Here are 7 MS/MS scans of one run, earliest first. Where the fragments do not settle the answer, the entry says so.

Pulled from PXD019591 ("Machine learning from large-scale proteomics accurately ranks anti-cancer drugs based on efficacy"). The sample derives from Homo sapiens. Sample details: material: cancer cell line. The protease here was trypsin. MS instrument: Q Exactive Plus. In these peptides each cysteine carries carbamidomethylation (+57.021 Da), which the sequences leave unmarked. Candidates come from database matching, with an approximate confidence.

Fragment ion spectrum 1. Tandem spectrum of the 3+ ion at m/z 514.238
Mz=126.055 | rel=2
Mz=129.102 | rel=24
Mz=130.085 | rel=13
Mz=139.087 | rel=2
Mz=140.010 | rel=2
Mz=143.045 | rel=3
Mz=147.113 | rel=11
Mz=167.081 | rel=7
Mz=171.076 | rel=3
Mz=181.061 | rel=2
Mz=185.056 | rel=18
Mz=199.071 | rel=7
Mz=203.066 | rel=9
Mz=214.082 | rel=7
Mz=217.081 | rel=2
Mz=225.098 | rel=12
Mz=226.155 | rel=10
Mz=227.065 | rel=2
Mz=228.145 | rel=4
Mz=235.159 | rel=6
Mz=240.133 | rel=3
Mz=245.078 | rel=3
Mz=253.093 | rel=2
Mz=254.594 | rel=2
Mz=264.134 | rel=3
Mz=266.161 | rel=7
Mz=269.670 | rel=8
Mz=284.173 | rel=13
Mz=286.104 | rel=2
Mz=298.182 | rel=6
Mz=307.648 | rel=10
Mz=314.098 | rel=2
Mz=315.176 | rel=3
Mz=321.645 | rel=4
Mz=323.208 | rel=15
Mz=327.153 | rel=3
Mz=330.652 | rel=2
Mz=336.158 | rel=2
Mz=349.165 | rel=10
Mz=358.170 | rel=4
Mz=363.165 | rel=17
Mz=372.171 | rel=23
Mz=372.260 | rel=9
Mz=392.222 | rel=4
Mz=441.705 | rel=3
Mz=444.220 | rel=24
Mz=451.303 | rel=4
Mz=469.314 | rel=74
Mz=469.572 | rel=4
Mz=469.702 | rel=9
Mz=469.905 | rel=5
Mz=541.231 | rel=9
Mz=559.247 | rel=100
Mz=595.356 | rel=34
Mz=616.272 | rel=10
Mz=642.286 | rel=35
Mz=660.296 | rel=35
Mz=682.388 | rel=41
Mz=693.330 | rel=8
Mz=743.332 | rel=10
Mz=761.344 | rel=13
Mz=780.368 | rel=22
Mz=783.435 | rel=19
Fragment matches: 147.113 is y1 +K; 372.260 is y3 +PK; 469.314 is y4 +P; 235.159 is y4^2; 693.330 is y6 +GS[Phospho]; 780.368 is y7 +S; 228.145 is b2 +RA; 315.176 is b3 +S; 444.220 is b4 +E; 559.247 is b5 +D; 660.296 is b6 +T; 330.652 is b6^2; 761.344 is b7 +T; 129.102 is y1-18; 130.085 is y1-17; 451.303 is y4-18; 269.670 is y5-98^2; 595.356 is y6-98; 298.182 is y6-98^2; 682.388 is y7-98; 783.435 is y8-98; 392.222 is y8-98^2; 541.231 is b5-18; 642.286 is b6-18; 321.645 is b6-18^2; 743.332 is b7-18; 372.171 is b7-18^2; 199.071 is internal SE-18; 217.081 is internal SE; 226.155 is internal PK; 227.065 is internal ED-18; 245.078 is internal ED; 323.208 is internal PPK
Proposed sequence: RASEDTTSGS[Phospho]PPKK
Reliability: 0.99
Competing matches: nothing close
PTMs: phosphorylation on S10
Calculated mass: 1539.6930 Da
Explained intensity: 77%
Organism: Homo sapiens

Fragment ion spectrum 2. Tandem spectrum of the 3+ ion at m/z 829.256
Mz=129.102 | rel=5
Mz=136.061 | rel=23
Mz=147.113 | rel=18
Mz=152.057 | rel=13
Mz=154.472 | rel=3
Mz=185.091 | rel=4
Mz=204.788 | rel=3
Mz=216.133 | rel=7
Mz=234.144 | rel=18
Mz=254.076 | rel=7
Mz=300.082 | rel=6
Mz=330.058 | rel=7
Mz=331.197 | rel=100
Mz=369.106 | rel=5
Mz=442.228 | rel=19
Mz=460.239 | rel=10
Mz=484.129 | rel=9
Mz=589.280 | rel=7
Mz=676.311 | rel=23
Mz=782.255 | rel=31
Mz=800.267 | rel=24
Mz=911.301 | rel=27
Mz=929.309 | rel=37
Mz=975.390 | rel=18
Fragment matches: 147.113 is y1 +K; 234.144 is y2 +S; 331.197 is y3 +P; 460.239 is y4 +E; 589.280 is y5 +E; 676.311 is y6 +S; 800.267 is b7; 929.309 is b8 +E; 129.102 is y1-18; 216.133 is y2-18; 442.228 is y4-18; 975.390 is y9-98; 782.255 is b7-18; 911.301 is b8-18; 185.091 is internal PS
Proposed sequence: ESEHDSDESS[Phospho]DDDS[Phospho]DSEEPSK
Reliability: 0.60
Competing matches: ESEHDSDES[Phospho]SDDDS[Phospho]DSEEPSK (0.20)

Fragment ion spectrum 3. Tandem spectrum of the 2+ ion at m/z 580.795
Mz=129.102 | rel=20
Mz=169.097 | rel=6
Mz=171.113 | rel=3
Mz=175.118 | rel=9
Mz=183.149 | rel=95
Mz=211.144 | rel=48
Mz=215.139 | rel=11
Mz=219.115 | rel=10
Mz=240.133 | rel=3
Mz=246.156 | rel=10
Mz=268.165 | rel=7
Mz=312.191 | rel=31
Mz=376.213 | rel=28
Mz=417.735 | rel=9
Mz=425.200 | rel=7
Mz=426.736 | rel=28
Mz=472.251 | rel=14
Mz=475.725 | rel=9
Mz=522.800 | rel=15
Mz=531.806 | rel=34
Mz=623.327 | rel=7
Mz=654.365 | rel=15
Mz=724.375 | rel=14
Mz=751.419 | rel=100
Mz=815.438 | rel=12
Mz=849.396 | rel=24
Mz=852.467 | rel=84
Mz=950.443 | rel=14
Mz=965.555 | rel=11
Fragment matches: 849.396 is y7; 425.200 is y7^2; 950.443 is y8 +T; 475.725 is y8^2; 211.144 is b2 +PI; 312.191 is b3 +T; 129.102 is y1-18; 654.365 is y6-98; 751.419 is y7-98; 376.213 is y7-98^2; 852.467 is y8-98; 426.736 is y8-98^2; 965.555 is y9-98; 183.149 is a2; 531.806 is precursor-98^2; 215.139 is internal IT
Proposed sequence: PITPPRNS[Phospho]AK
Reliability: 0.85
Competing matches: nothing close
PTMs: phosphorylation on S8
Calculated mass: 1159.5751 Da
Explained intensity: 82%

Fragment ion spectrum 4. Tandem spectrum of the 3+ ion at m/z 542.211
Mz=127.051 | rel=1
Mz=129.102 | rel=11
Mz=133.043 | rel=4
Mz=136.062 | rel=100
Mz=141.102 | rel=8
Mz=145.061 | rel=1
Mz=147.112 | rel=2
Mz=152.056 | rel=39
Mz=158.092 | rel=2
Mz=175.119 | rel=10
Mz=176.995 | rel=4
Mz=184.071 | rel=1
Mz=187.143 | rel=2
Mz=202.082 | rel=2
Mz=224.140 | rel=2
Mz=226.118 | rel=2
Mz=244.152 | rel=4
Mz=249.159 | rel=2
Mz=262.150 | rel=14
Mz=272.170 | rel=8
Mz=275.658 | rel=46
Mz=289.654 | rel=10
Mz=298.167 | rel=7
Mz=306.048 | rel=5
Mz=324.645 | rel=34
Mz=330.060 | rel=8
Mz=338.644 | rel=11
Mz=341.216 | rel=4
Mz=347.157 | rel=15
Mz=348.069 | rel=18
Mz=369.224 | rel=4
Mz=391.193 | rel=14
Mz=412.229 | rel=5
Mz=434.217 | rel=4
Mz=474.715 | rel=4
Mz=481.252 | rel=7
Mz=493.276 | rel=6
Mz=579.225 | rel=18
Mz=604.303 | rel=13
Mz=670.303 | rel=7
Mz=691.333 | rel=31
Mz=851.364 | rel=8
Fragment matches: 175.119 is y1 +R; 262.150 is y2 +S; 391.193 is y3 +E; 604.303 is y5 +NV; 691.333 is y6 +S; 851.364 is y7 +C; 474.715 is y8^2 +P; 158.092 is y1-17; 412.229 is b4-98; 579.225 is b5-98; 338.644 is b6-98^2; 133.043 is imm. C(cam)
Proposed sequence: SRS[Phospho]VS[Phospho]PCSNVESR
Reliability: 0.50
Competing matches: S[Phospho]RSVS[Phospho]PCSNVESR (0.50)
Organism: Homo sapiens

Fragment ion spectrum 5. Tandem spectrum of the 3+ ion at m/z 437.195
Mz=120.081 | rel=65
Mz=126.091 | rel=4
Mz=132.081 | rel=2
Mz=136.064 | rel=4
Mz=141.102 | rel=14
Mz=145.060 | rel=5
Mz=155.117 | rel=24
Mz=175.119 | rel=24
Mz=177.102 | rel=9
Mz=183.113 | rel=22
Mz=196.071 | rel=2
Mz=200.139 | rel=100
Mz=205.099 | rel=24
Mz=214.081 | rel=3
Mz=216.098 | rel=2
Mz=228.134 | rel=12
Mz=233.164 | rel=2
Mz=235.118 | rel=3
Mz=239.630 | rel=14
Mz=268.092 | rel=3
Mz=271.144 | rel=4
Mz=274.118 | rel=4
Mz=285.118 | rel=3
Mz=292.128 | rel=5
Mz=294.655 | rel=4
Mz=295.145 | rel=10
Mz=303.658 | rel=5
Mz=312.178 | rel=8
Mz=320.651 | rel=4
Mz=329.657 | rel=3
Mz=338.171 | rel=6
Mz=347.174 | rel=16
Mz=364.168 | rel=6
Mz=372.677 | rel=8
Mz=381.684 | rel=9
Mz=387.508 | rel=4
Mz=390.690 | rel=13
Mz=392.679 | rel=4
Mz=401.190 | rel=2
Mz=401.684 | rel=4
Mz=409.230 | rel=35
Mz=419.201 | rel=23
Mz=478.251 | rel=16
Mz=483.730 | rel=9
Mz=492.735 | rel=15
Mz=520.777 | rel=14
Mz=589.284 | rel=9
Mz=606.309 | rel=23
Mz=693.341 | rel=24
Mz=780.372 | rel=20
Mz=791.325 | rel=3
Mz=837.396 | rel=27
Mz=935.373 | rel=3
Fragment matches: 175.119 is y1 +R; 312.178 is y2 +H; 409.230 is y3 +P; 791.325 is y6 +SQS[Phospho]; 935.373 is y8 +GS; 228.134 is b2 +NI; 478.251 is y4-98; 239.630 is y4-98^2; 606.309 is y5-98; 303.658 is y5-98^2; 693.341 is y6-98; 347.174 is y6-98^2; 780.372 is y7-98; 390.690 is y7-98^2; 837.396 is y8-98; 419.201 is y8-98^2; 492.735 is y9-98^2; 200.139 is a2; 145.060 is internal GS; 216.098 is internal SQ; 235.118 is internal PH; 274.118 is internal FGS-18; 292.128 is internal FGS; 120.081 is imm. F
Proposed sequence: NIFGSSQS[Phospho]PHR
Reliability: 0.99
Competing matches: nothing close
PTMs: phosphorylation on S8
Calculated mass: 1308.5612 Da
Explained intensity: 68%
Organism: Homo sapiens

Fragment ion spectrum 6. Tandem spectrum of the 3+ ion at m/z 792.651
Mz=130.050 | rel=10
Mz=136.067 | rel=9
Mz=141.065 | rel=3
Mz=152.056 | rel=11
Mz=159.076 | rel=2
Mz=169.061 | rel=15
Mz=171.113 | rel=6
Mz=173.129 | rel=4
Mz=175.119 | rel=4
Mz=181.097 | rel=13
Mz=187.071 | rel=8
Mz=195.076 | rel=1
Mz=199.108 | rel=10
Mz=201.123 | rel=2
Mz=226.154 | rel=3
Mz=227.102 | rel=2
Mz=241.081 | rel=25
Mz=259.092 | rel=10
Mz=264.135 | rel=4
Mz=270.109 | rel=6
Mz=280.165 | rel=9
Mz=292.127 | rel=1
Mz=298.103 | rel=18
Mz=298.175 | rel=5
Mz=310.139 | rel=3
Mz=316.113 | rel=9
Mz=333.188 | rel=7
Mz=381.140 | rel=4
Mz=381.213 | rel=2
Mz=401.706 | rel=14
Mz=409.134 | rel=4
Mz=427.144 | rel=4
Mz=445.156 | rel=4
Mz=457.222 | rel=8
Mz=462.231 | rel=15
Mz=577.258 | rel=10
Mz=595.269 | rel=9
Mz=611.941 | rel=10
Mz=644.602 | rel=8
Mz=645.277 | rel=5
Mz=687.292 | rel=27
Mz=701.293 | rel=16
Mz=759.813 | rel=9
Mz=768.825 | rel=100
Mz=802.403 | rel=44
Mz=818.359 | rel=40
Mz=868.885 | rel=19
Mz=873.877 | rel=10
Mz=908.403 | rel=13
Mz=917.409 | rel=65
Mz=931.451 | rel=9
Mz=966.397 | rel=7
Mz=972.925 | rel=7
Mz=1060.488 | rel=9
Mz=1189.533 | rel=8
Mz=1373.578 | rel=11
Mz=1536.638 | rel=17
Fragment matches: 175.119 is y1 +R; 333.188 is y3 +SA; 462.231 is y4 +E; 577.258 is y5 +D; 802.403 is y7 +PK; 401.706 is y7^2; 931.451 is y8 +E; 1060.488 is y9 +E; 1189.533 is y10 +E; 595.269 is y10^2; 966.397 is y16^2; 187.071 is b2 +EG; 316.113 is b3 +E; 445.156 is b4 +E; 457.222 is y8-18^2; 1373.578 is y12-98; 687.292 is y12-98^2; 1536.638 is y13-98; 768.825 is y13-98^2; 818.359 is y14-98^2; 868.885 is y15-98^2; 917.409 is y16-98^2; 169.061 is b2-18; 298.103 is b3-18; 427.144 is b4-18; 159.076 is a2; 171.113 is internal PT-28; 173.129 is internal TV-28; 181.097 is internal PT-18; 199.108 is internal PT; 201.123 is internal TV; 226.154 is internal PK; 227.102 is internal EP; 241.081 is internal EE-18; 259.092 is internal EE; 280.165 is internal PTV-18; 298.175 is internal PTV
Proposed sequence: EGEEPTVYS[Phospho]DEEEPKDESAR
Reliability: 0.99
Competing matches: nothing close
PTMs: phosphorylation on S9
Calculated mass: 2374.9326 Da
Explained intensity: 80%
Organism: Homo sapiens

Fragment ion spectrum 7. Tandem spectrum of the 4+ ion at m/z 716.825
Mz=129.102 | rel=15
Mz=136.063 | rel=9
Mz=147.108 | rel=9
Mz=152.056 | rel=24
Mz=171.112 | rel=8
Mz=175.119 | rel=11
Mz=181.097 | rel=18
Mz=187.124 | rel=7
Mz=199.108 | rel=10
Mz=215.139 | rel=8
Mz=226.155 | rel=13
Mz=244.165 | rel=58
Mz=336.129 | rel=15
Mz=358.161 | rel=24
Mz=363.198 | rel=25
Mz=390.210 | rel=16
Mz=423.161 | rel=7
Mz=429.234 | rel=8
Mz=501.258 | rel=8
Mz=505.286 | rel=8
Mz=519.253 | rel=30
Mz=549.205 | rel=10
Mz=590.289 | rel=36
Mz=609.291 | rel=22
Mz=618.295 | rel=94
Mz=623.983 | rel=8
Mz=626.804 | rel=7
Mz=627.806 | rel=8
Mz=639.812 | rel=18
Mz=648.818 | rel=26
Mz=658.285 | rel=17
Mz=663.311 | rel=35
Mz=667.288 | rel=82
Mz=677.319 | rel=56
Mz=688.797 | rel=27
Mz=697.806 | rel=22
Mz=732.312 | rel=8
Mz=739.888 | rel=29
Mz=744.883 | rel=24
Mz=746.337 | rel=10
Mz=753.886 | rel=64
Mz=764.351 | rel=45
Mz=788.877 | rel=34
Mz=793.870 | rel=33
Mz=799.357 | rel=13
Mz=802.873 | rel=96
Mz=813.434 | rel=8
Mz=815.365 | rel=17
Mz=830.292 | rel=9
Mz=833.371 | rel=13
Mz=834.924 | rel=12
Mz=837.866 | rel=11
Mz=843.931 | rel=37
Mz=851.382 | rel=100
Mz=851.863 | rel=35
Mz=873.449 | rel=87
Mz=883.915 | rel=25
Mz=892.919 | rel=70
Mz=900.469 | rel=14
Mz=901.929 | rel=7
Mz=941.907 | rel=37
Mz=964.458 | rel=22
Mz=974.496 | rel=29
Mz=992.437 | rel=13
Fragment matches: 175.119 is y1 +R; 390.210 is y3 +NT; 519.253 is y4 +E; 590.289 is y5 +A; 677.319 is y6 +S; 764.351 is y7 +S; 851.382 is y8 +S; 964.458 is y9 +I; 851.863 is b14^2; 746.337 is y7-18; 833.371 is y8-18; 697.806 is b12-98^2; 802.873 is b14-98^2; 901.929 is b16-98^2; 941.907 is b16-18^2
Proposed sequence: LREQGT[Phospho]ESRSST[Phospho]PLPTISSSAENTR
Reliability: 0.10
Competing matches: LREQGTES[Phospho]RSST[Phospho]PLPTISSSAENTR (0.10); LREQGT[Phospho]ESRS[Phospho]STPLPTISSSAENTR (0.10); LREQGTESRS[Phospho]ST[Phospho]PLPTISSSAENTR (0.10)